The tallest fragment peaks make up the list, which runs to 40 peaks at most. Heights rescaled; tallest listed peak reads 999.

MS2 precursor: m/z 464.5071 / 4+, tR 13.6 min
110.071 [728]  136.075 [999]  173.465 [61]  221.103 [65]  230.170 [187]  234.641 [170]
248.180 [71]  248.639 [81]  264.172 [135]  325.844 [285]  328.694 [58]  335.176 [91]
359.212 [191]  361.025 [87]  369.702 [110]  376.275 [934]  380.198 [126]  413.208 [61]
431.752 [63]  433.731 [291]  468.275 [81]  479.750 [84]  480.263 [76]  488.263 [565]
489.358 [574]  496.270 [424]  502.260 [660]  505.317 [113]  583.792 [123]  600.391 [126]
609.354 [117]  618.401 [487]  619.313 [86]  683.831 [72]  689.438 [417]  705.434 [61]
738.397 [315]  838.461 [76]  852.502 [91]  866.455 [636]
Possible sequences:
1. (tmt)-EHLEQHYAELK(tmt): very strong, 99%
Formula: C78[13C]8H133N19[15N]2O24 | Calculated monoisotopic mass: 1854.0041 Da | Precursor error: -2.6 ppm | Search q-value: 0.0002 | Source protein: Nucleoside diphosphate kinase (CTHT_0064950, G0SG41) | Protein positions: 46-56 | Measured neutral mass: 1853.999 Da
What each peak is:
| m/z | ion |
|---|---|
| 376.28 | y1+ |
| 489.36 | y2+ |
| 618.40 | y3+ |
| 689.44 | y4+ |
| 852.50 | y5+ |
| 359.21 | b1+ |
| 496.27 | b2+ |
| 248.64 | b2++ |
| 609.35 | b3+ |
| 738.40 | b4+ |
| 369.70 | b4++ |
| 866.46 | b5+ |
| 433.73 | b5++ |
| 502.26 | b6++ |
| 335.18 | b6+++ |
| 583.79 | b7++ |
| 619.31 | b8++ |
| 413.21 | b8+++ |
| 683.83 | b9++ |
| 600.39 | y3-H2O+ |
| 468.28 | a2+ |
| 838.46 | a5+ |
| 110.07 | immonium H |
| 136.08 | immonium Y |
| 230.17 | cleaved tag |

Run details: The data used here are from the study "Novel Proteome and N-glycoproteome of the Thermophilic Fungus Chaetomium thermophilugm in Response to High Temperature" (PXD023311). The sample was obtained from Thermochaetoides thermophila. Conditions of this sample: strain: CGMCC 3.17990; material: mycelium; medium: CCM medium; time: 3 days growth; temperature: 30, 50 and 55 °C mixed in one TMT set; fraction: 10. Digestion of the proteins employed trypsin. Acquisition details: instrument Q Exactive Plus, fragmentation HCD.